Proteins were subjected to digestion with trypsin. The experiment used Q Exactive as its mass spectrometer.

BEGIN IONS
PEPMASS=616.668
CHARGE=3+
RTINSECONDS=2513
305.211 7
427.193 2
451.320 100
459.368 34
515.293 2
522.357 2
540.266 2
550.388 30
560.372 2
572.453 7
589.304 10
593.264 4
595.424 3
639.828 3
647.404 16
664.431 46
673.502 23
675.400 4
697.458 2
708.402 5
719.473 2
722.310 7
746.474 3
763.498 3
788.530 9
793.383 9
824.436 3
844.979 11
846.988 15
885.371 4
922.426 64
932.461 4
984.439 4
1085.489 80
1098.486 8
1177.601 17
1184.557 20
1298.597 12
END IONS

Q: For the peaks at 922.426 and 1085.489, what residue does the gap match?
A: Observed difference: 163.063. Matching residue: tyrosine (Y). Residue mass: 163.063.

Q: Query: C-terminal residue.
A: That is lysine (K).

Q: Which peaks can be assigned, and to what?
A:
y1: 451.320
y2: 550.388
y3: 664.431
y4: 763.498
y11++: 824.436
b5: 515.293
b7: 793.383
b8: 922.426
b9: 1085.489
b10: 1184.557
b11: 1298.597
y3-NH3: 647.404
y4-NH3: 746.474

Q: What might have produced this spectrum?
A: TVASRYDEYVNVK(tmtpro) (confidence 99%)

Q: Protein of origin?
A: Programmed cell death 6-interacting protein (PDCD6IP, Q8WUM4), residues 286 to 298.

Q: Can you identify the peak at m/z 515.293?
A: At m/z 515.293 the ion is b5, which denotes the first 5 residues (TVASR), charge 1+.

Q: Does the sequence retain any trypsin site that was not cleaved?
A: 1, after R5.

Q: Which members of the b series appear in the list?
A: b5, b7, b8, b9, b10 and b11.